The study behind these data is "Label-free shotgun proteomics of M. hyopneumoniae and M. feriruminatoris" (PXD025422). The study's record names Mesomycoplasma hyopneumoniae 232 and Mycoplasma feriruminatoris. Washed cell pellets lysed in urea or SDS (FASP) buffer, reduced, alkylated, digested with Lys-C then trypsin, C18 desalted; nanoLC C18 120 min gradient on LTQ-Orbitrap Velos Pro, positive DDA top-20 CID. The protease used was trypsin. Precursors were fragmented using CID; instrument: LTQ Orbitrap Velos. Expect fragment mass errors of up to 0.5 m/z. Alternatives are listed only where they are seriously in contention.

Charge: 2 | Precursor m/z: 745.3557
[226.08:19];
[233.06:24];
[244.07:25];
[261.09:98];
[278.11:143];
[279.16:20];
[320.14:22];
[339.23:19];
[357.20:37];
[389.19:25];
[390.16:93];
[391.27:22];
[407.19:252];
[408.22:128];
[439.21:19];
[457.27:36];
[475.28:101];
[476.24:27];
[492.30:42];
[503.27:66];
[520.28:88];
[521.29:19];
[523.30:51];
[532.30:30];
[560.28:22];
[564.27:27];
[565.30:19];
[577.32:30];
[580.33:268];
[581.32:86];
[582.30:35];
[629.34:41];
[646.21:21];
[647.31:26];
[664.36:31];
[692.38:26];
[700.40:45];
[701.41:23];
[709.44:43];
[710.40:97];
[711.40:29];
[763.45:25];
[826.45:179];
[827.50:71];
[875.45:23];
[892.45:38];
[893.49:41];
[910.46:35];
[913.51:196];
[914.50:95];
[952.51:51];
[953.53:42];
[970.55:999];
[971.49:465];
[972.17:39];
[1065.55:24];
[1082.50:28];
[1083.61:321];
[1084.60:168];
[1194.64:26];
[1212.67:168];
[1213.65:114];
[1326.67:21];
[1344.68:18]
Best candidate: YNEIGSVFGDFNK, probability 90%
Modifications: none | Elemental formula: C68H96N16O22 | Precursor mass error: +5.6 ppm | Share of listed intensity explained: 86% | Bond coverage: 9 of 12 | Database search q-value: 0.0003 | Species: Mesomycoplasma hyopneumoniae
Identified fragments: 244.07 y2-NH3; 261.09 b2-NH3; 278.11 b2; 389.19 b3-H2O; 390.16 b3-NH3; 407.19 b3; 408.22 y3; 457.27 y8++; 492.30 a4; 503.27 b4-NH3; 520.28 b4; 521.29 b4 iso1; 523.30 y4; 560.28 b5-NH3; 577.32 b5; 580.33 y5; 581.32 y5 iso1; 647.31 b6-NH3; 664.36 b6; 709.44 y6-H2O; 710.40 y6-NH3; 711.40 y6-NH3 iso1; 763.45 b7; 826.45 y7; 827.50 y7 iso1; 892.45 b8-H2O; 893.49 b8-NH3; 910.46 b8; 913.51 y8; 914.50 y8 iso1; 952.51 y9-H2O; 970.55 y9; 971.49 y9 iso1; 1082.50 b10; 1083.61 y10; 1084.60 y10 iso1; 1194.64 y11-H2O; 1212.67 y11; 1213.65 y11 iso1